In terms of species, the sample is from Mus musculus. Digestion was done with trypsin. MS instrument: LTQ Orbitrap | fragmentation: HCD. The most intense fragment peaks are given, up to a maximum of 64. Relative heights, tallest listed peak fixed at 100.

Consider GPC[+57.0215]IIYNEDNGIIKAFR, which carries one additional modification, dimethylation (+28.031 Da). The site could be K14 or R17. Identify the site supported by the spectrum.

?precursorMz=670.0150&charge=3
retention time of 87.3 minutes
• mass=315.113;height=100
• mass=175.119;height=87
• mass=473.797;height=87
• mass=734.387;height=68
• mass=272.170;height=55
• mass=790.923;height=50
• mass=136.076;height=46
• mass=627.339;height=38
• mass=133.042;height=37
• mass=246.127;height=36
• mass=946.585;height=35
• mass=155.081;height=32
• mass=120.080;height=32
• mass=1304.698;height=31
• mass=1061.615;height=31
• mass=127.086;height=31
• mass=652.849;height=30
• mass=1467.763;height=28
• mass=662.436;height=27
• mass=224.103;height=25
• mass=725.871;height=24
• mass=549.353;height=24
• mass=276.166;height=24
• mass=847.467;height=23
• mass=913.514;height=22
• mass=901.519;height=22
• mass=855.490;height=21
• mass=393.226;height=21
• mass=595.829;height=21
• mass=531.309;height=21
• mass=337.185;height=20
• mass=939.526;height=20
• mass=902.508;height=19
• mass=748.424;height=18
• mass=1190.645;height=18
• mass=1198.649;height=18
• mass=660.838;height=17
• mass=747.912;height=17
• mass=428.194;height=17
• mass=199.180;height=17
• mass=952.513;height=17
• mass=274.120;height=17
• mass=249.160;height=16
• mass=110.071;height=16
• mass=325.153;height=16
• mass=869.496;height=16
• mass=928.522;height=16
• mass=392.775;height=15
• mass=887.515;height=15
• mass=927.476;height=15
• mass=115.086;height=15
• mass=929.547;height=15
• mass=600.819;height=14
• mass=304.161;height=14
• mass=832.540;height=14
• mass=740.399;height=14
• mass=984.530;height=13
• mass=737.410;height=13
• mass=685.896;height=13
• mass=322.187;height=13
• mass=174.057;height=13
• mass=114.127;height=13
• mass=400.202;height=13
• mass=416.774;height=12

The site of modification is K14; the peptide is GPC[+57.0215]IIYNEDNGIIK[+28.0313]AFR. Fits K14, not R17: y1 at 175.119, y2 at 322.187 and y3 at 393.226.

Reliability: fairly confident
Annotated peaks: 175.119 y1, 322.187 y2, 393.226 y3, 549.353 y4, 662.436 y5, 832.540 y7, 416.774 y7++, 946.585 y8, 473.797 y8++, 1061.615 y9, 531.309 y9++, 1190.645 y10, 595.829 y10++, 1304.698 y11, 652.849 y11++, 1467.763 y12, 734.387 y12++, 790.923 y13++, 847.467 y14++, 927.476 y15++, 155.081 b2, 315.113 b3, 428.194 b4, 929.547 y8-NH3, 725.871 y12-NH3++, 127.086 a2, 400.202 a4, 246.127 int. C[+57.0215]I-CO, 274.120 int. C[+57.0215]I, 120.080 imm F, 133.042 imm C(cam), 136.076 imm Y